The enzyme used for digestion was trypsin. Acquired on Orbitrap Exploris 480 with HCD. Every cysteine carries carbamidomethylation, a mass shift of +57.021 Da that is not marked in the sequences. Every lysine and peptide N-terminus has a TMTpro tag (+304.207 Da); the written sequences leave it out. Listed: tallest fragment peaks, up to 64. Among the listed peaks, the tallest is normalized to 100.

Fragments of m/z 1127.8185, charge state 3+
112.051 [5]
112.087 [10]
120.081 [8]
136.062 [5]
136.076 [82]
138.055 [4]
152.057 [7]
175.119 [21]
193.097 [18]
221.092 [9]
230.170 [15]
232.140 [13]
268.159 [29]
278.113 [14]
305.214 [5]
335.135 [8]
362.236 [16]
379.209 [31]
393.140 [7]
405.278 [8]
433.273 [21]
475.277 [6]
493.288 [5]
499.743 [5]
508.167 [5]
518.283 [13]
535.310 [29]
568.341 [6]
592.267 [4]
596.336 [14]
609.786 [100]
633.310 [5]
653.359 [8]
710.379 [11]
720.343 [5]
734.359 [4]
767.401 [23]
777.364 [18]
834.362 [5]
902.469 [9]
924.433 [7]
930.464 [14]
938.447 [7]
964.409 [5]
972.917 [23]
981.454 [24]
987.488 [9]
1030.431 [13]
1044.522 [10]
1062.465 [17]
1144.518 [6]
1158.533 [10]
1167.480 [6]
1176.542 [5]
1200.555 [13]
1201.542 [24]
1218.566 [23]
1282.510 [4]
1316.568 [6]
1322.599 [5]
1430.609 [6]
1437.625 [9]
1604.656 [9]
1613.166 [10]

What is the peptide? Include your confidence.
GAYGGGYGGYDDYNGYNDGYGFGSDRFGR
Assignment confidence: 99%

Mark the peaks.
175.119 [y1]; 232.140 [y2]; 379.209 [y3]; 535.310 [y4]; 268.159 [y4++]; 499.743 [y9++]; 1218.566 [y11]; 609.786 [y11++]; 834.362 [y15++]; 972.917 [y17++]; 1030.431 [y18++]; 362.236 [b1]; 433.273 [b2]; 596.336 [b3]; 653.359 [b4]; 710.379 [b5]; 767.401 [b6]; 930.464 [b7]; 987.488 [b8]; 1322.599 [b11]; 1437.625 [b12]; 518.283 [y4-NH3]; 633.310 [y5-NH3]; 720.343 [y6-NH3]; 777.364 [y7-NH3]; 924.433 [y8-NH3]; 981.454 [y9-NH3]; 1144.518 [y10-NH3]; 1200.555 [y11-H2O]; 1201.542 [y11-NH3]; 1316.568 [y12-NH3]; 1430.609 [y13-NH3]; 964.409 [y17-NH3++]; 405.278 [a2]; 568.341 [a3]; 902.469 [a7]; 193.097 [int(YG-CO)]; 221.092 [int(YG)]; 278.113 [int(YN)]; 335.135 [int(YNG)]; 393.140 [int(DYN)]; 508.167 [int(DDYN)]; 112.087 [imm(R-NH3)]; 120.081 [imm(F)]; 136.076 [imm(Y)]; 305.214 [cleaved tag]

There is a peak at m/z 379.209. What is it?
The ion y3 gives the peak at m/z 379.209; it corresponds to the last 3 residues (FGR), charge 1+.